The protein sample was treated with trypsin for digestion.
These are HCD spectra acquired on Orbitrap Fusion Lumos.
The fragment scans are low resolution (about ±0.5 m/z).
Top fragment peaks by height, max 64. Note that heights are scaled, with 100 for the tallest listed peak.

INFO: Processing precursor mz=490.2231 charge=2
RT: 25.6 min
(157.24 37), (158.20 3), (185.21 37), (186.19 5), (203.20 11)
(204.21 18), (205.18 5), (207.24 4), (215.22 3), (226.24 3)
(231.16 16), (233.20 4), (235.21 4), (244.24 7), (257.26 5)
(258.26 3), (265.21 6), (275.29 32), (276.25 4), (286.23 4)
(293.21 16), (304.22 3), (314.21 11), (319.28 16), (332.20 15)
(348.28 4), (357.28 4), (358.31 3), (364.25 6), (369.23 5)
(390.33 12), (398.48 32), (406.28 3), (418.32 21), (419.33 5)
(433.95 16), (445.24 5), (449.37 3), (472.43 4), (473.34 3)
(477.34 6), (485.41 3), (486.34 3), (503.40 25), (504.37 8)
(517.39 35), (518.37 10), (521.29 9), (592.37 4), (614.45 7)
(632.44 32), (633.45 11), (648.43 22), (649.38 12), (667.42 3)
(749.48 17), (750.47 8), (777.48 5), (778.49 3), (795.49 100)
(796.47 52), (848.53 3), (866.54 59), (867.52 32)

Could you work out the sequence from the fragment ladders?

The precursor sits at m/z 490.2231 with charge 2+, so the neutral mass is 978.432 Da.

The y ladder begins at 19.018 (water plus a proton) and is read from the C-terminus:
y2 204.21: +185.19 = a gap that fits A + N, or G + K/Q (order open)
y3 319.28: +115.07 = D
y4 418.32: +99.04 = V
y5 517.39: +99.07 = V
y6 648.43: +131.04 = M
y7 749.48: +101.05 = T
Whole peptide (MH+) minus the last y ion: 229.96 = a gap that fits D + D, or E + T, or M + V (order open)

b ladder as read from the N-terminus, with a proton (1.007) as the base:
b2 231.16: +230.15 = a gap that fits D + D, or E + T, or M + V (order open)
b3 332.20: +101.04 = T

Sequence with mass gaps: (230.15 Da)TMVVD(185.19 Da).

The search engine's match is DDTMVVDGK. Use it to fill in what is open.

The gap of 230.15 is DD, calculated 230.054.
The gap of 185.19 is GK, calculated 185.116.
The peptide's calculated mass is 978.433 Da.

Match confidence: firm
Ions assigned: 517.39 [y5], 648.43 [y6], 418.32 [y4], 204.21 [y2], 749.48 [y7], 319.28 [y3], 231.16 [b2], 332.20 [b3], 649.38 [y6 M+1], 203.20 [a2], 314.21 [b3-H2O], 518.37 [y5 M+1], 750.47 [y7 M+1], 419.33 [y4 M+1], 445.24 [b4-H2O], 304.22 [a3]